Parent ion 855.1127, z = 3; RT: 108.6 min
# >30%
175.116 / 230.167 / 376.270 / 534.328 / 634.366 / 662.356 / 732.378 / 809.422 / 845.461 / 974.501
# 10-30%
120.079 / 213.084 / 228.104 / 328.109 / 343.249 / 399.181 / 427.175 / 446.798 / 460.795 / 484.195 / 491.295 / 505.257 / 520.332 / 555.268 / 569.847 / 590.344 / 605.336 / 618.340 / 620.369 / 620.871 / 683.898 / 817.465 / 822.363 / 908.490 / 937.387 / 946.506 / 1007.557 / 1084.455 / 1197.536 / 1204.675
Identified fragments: y1 +R 175.116, y7 822.363, y8 +D 937.387, y9 +F 1084.455, y10 +L 1197.536, b4^2+ 460.795, b5^2+ +F 534.328, b6^2+ +A 569.847, b7^2+ +E 634.366, b8^2+ +V 683.898, immonium F 120.079, tag ion 230.167
Best hit: (tmt)-K(tmt)LGYFAEVLFDTC(cam)GITDR
How sure: very strong, 99%
Competing matches: none
Mods: a TMT 6/10/11-plex tag on the N-terminus, a TMT 6/10/11-plex tag on K1 and carbamidomethylation on C13; Elemental formula: C111[13C]8H185N25[15N]2O33S; Calculated mass: 2562.3558 Da; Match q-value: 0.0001; Protein: Contactin-associated protein 1 (Cntnap1, O54991); Protein's organism: Mus musculus; Measured neutral mass: 2562.316 Da; Residues whose order the peaks leave open: K1-Y4, T12-D17
Looks chimeric with: (tmt)-GMSLNLEPDNVGVVVFGNDK(tmt) (3+), giving y1 376.270, y2 491.295, b3 505.257, y3 605.336, b4 618.340, y4 662.356, b5 732.378, y5 809.422, b6 845.461, y6 908.490, b7 974.501, y7 1007.557

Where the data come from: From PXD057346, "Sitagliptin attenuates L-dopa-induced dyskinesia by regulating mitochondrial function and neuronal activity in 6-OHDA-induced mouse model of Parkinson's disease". The biological material was derived from Mus musculus. Enzyme: trypsin. Peptides were fragmented with HCD and the spectra were recorded on Orbitrap Exploris 240.